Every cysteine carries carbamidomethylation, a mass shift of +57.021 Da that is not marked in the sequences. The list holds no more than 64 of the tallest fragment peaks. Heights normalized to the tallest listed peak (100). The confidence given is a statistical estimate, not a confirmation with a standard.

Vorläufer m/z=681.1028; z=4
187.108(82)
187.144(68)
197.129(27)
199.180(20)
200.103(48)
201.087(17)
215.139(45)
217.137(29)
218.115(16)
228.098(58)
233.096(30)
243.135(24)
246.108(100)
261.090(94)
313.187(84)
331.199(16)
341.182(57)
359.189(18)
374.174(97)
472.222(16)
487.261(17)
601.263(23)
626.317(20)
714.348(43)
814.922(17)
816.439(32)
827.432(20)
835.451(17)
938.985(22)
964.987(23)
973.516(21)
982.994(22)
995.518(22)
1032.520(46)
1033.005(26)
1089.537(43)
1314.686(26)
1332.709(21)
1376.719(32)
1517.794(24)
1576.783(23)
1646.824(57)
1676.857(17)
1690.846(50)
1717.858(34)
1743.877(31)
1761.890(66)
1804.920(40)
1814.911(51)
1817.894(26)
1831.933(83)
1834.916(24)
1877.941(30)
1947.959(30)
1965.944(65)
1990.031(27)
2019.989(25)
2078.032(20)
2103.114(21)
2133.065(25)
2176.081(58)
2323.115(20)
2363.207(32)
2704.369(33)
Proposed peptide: SGTIMELLAEDGKPVSVDTPLFVIAP + a sodium ion in place of a proton (+21.982 Da) (site open), probability 40%
Peak identities: 187.108 y(2); 1376.719 y(13); 1676.857 y(16); 938.985 y(18)^2; 1990.031 y(19); 995.518 y(19)^2; 2103.114 y(20); 2363.207 y(22); 246.108 b(3); 359.189 b(4); 814.922 b(16)^2; 1965.944 b(19); 2176.081 b(21); 2323.115 b(22); 228.098 b(3)-H2O; 341.182 b(4)-H2O; 472.222 b(5)-H2O; 601.263 b(6)-H2O; 714.348 b(7)-H2O; 827.432 b(8)-H2O; 1947.959 b(19)-H2O; 218.115 a(3); 374.174 internal-IME

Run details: The origin of the sample is Arabidopsis thaliana. Digest: trypsin. Mass spectrometer: Q Exactive HF. These are deconvoluted peaks, so an ion of higher charge, the precursor included, can appear at its 1+ m/z.